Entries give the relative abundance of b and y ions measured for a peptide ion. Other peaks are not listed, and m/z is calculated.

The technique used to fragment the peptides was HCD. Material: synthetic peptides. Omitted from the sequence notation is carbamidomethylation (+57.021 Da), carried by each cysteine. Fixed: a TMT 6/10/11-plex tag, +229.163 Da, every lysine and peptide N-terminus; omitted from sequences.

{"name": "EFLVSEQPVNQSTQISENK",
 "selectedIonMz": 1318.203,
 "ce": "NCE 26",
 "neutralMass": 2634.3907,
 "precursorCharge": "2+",
 "msms": [[1062.567, 100, "b7"], [718.434, 71, "b4"], [706.393, 44, "y4"], [934.508, 44, "b6"], [619.361, 35, "y3"], [1573.838, 33, "y12"], [490.319, 25, "y2"], [1135.616, 18, "y8"], [1258.688, 17, "b9"], [1377.717, 16, "y10"], [376.276, 15, "y1"], [805.466, 13, "b5"], [819.477, 13, "y5"], [359.213, 12, "b1"], [506.281, 12, "b2"], [1048.584, 10, "y7"], [1263.674, 10, "y9"], [1372.731, 8, "b10"], [947.536, 7, "y6"], [1476.786, 7, "y11"], [1500.790, 5, "b11"]]}

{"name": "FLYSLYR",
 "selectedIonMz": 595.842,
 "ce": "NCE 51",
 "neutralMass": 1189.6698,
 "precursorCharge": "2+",
 "msms": [[377.239, 100, "b1"], [490.323, 91, "b2"], [175.119, 82, "y1"], [653.386, 37, "b3"], [740.418, 13, "b4"], [338.182, 12, "y2"], [451.266, 5, "y3"], [538.298, 5, "y4"], [701.362, 3, "y5"]]}

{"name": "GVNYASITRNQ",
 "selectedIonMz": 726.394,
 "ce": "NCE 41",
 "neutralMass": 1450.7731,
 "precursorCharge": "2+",
 "msms": [[821.435, 100, "b6"], [500.303, 82, "b3"], [663.366, 82, "b4"], [734.403, 67, "b5"], [287.192, 54, "b1"], [386.260, 27, "b2"], [1066.528, 21, "y9"], [789.421, 17, "y7"], [934.520, 17, "b7"], [261.119, 15, "y2"], [718.384, 15, "y6"], [1165.596, 15, "y10"], [952.485, 14, "y8"], [596.338, 13, "b9^2"], [417.220, 11, "y3"], [1035.567, 11, "b8"], [147.076, 9, "y1"], [518.268, 9, "y4"], [631.352, 7, "y5"], [653.359, 5, "b10^2"]]}

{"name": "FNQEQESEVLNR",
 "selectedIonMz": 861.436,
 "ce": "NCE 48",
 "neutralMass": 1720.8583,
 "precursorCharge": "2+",
 "msms": [[175.119, 100, "y1"], [491.282, 66, "b2"], [748.383, 66, "b4"], [377.239, 62, "b1"], [619.340, 53, "b3"], [501.314, 38, "y4"], [876.441, 24, "b5"], [289.162, 23, "y2"], [402.246, 21, "y3"], [717.389, 20, "y6"], [1005.484, 14, "b6"], [974.490, 9, "y8"], [1092.516, 9, "b7"], [630.357, 7, "y5"], [846.432, 6, "y7"], [1221.558, 6, "b8"], [1103.533, 5, "y9"]]}

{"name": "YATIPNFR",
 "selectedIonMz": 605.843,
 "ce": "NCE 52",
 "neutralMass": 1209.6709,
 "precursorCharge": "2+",
 "msms": [[464.271, 100, "b2"], [393.234, 89, "b1"], [175.119, 83, "y1"], [565.318, 75, "b3"], [533.283, 26, "y4"], [322.187, 22, "y2"], [678.402, 7, "b4"], [646.367, 3, "y5"], [818.452, 2, "y7"], [267.145, 1, "y4^2"], [747.415, 1, "y6"]]}

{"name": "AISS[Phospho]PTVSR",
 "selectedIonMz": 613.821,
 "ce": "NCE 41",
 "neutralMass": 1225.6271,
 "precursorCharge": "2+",
 "msms": [[559.320, 100, "y5"], [301.207, 93, "b1"], [175.119, 71, "y1"], [414.291, 65, "b2"], [262.151, 37, "y2"], [501.323, 19, "b3"], [361.219, 15, "y3"], [280.164, 7, "y5^2"], [462.267, 3, "y4"]]}

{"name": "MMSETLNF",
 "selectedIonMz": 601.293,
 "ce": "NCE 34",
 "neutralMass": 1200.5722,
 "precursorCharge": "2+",
 "msms": [[809.373, 100, "b5"], [708.326, 71, "b4"], [280.129, 27, "y2"], [922.458, 26, "b6"], [166.086, 21, "y1"], [492.251, 21, "b2"], [579.283, 21, "b3"], [361.211, 11, "b1"], [710.336, 9, "y6"], [1036.500, 8, "b7"]]}

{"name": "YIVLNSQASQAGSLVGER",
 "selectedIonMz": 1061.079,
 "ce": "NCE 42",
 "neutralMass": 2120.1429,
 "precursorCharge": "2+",
 "msms": [[393.234, 100, "b1"], [506.318, 70, "b2"], [605.386, 41, "b3"], [175.119, 30, "y1"], [718.470, 18, "b4"], [832.513, 8, "b5"], [460.251, 7, "y4"], [361.183, 6, "y3"], [717.389, 5, "y7"], [788.426, 5, "y8"], [1003.517, 5, "y10"], [1074.554, 5, "y11"], [1289.644, 5, "y13"], [304.162, 4, "y2"], [916.485, 4, "y9"], [919.545, 4, "b6"], [1403.687, 4, "y14"], [1516.771, 4, "y15"], [573.336, 3, "y5"], [660.367, 3, "y6"], [1047.604, 3, "b7"], [1615.840, 3, "y16"]]}

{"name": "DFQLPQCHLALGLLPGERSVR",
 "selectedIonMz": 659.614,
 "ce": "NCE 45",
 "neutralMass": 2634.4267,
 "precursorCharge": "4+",
 "msms": [[620.324, 100, "b3"], [733.408, 64, "b4"], [175.119, 32, "y1"], [492.266, 29, "b2"], [345.197, 23, "b1"], [634.378, 18, "y12^2"], [800.437, 15, "y7"], [400.722, 12, "y7^2"], [958.520, 12, "b6"], [690.920, 11, "y13^2"], [542.317, 8, "y10^2"], [759.449, 7, "y14^2"], [1118.550, 7, "b7"], [361.219, 6, "y3"], [598.859, 6, "y11^2"], [457.264, 5, "y8^2"], [628.308, 5, "b8^2"], [517.320, 4, "y4"], [830.461, 4, "b5"], [913.521, 4, "y8"], [1083.627, 4, "y10"], [703.385, 3, "y6"], [720.369, 3, "b10^2"], [952.020, 3, "y17^2"], [1267.748, 3, "y12"], [259.164, 2, "y4^2"], [274.187, 2, "y2"], [684.850, 2, "b9^2"], [839.464, 2, "y15^2"], [903.494, 2, "y16^2"], [1196.711, 2, "y11"], [513.806, 1, "y9^2"], [1181.631, 1, "b19^2"]]}

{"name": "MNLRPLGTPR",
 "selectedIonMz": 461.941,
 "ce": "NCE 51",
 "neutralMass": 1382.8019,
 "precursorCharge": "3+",
 "msms": [[475.254, 100, "b2"], [175.119, 74, "y1"], [361.211, 64, "b1"], [272.172, 28, "y2"], [588.338, 24, "b3"], [430.241, 23, "y4"], [640.378, 23, "y6"], [605.352, 14, "b9^2"], [372.723, 13, "b4^2"], [543.325, 13, "y5"], [373.219, 6, "y3"], [421.249, 5, "b5^2"]]}

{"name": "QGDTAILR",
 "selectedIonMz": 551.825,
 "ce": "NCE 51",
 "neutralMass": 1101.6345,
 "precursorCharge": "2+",
 "msms": [[175.119, 100, "y1"], [530.277, 61, "b3"], [631.325, 37, "b4"], [702.362, 18, "b5"], [358.229, 16, "b1"], [573.372, 15, "y5"], [288.203, 11, "y2"], [415.250, 8, "b2"], [401.287, 4, "y3"], [472.324, 4, "y4"], [745.420, 3, "y7"]]}

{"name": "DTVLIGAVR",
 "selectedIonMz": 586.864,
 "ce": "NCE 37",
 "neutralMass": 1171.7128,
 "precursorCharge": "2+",
 "msms": [[828.530, 100, "y8"], [658.397, 94, "b4"], [175.119, 61, "y1"], [545.313, 53, "b3"], [899.540, 42, "b7"], [345.197, 27, "b1"], [771.481, 26, "b5"], [446.245, 21, "b2"], [628.414, 18, "y6"], [727.482, 15, "y7"], [402.246, 12, "y4"], [515.330, 11, "y5"], [998.608, 11, "b8"], [274.187, 3, "y2"]]}

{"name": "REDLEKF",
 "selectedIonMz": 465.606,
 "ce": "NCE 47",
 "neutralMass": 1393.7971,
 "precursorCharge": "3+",
 "msms": [[315.674, 100, "b3^2"], [523.344, 24, "y2"], [630.341, 23, "b3"], [193.639, 22, "b1^2"], [258.161, 12, "b2^2"], [386.271, 11, "b1"], [166.086, 10, "y1"], [652.387, 10, "y3"], [872.468, 10, "b5"], [436.737, 9, "b5^2"], [515.314, 5, "b2"], [372.216, 4, "b4^2"], [765.471, 4, "y4"], [743.425, 3, "b4"]]}

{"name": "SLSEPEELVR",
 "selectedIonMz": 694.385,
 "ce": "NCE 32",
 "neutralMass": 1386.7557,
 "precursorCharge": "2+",
 "msms": [[646.361, 100, "b4"], [742.409, 77, "y6"], [175.119, 60, "y1"], [1001.499, 60, "b7"], [872.456, 39, "b6"], [516.314, 35, "y4"], [1114.583, 33, "b8"], [958.484, 31, "y8"], [317.202, 29, "b1"], [387.271, 28, "y3"], [1071.568, 25, "y9"], [517.318, 23, "b3"], [1213.651, 23, "b9"], [430.286, 20, "b2"], [743.414, 20, "b5"], [871.452, 9, "y7"], [274.187, 5, "y2"], [645.357, 5, "y5"]]}